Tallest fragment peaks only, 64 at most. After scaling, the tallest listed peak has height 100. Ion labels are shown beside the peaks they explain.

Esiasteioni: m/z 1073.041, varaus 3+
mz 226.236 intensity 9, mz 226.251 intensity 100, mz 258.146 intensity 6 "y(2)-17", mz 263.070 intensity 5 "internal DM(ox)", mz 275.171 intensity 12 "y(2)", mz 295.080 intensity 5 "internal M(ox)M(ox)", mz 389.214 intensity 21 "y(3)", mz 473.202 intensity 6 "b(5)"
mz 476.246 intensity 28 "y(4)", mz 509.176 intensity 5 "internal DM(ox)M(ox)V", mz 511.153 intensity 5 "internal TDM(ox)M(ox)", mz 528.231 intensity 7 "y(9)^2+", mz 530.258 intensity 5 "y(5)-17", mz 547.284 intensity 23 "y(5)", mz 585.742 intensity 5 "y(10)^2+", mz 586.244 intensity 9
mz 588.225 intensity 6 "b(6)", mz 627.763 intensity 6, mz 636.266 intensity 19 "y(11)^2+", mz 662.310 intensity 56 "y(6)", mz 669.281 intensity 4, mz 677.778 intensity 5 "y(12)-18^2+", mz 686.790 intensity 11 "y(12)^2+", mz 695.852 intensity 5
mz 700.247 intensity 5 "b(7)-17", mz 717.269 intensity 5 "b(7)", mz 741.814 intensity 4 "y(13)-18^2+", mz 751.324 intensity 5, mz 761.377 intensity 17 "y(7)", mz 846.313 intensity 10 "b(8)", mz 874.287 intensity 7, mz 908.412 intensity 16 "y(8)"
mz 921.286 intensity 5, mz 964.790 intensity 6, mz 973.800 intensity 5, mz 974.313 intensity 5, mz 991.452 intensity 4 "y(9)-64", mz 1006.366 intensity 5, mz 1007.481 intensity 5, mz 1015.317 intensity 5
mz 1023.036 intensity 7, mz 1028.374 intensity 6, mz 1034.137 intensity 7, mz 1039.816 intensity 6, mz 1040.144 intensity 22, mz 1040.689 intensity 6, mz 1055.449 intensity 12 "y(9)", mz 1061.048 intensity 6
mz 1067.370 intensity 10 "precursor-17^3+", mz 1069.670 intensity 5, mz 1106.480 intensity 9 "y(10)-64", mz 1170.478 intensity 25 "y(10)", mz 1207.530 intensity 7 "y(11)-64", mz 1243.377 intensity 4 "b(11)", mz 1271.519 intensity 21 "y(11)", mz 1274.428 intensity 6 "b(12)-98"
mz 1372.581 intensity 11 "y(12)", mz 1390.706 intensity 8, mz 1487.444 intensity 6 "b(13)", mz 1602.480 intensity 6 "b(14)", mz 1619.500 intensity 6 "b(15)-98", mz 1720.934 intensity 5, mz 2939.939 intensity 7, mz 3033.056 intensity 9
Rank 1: VSNGDDEES(ph)DDEDDDQTTDM(ox)M(ox)VDASNQK
P(correct): 0.99
Runners-up: none in contention
Modifications: phosphorylation on S9, oxidation on M20 and oxidation on M21
Matched intensity: 60%
Backbone bonds with an ion: 18 of 27

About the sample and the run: Organism: Arabidopsis thaliana. Sample conditions: strain: Col-0; genotype: wild type; material: shoot; treatment: abscisic acid (ABA); dose: 50 µM; time: 90 min; extract: phosphopeptide enrichment (HAMMOC). The enzyme used for digestion was trypsin. The peptide ions were fragmented by HCD; the mass spectrometer was Q Exactive.